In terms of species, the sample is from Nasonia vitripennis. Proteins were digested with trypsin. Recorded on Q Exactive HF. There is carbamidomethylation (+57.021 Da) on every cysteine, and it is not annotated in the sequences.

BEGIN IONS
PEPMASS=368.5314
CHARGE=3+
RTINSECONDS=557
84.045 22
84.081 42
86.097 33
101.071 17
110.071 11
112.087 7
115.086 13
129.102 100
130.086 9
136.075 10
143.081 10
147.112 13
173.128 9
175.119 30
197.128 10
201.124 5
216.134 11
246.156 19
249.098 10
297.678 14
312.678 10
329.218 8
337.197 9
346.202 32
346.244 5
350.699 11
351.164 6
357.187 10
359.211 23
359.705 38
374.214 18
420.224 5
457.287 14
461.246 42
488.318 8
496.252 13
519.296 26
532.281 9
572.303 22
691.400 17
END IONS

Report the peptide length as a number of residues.
It has 10 residues.

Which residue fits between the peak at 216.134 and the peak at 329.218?
Taking the difference yields 113.084, in agreement with leucine or isoleucine (L/I), residue mass 113.084.

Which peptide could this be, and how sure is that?
KSIQDASQAR (near certain, 99%)

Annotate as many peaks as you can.
  84.045 immonium Q-NH3
  84.081 immonium K-NH3
  86.097 immonium L/I
  101.071 immonium Q
  112.087 immonium R-NH3
  175.119 y1
  216.134 b2
  246.156 y2
  329.218 b3
  357.187 y3-NH3
  374.214 y3
  461.246 y4
  532.281 y5
  572.303 b5

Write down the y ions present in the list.
y1, y2, y3, y4 and y5.

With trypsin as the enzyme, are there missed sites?
Total missed: 1 (after K1).

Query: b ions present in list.
b2, b3 and b5.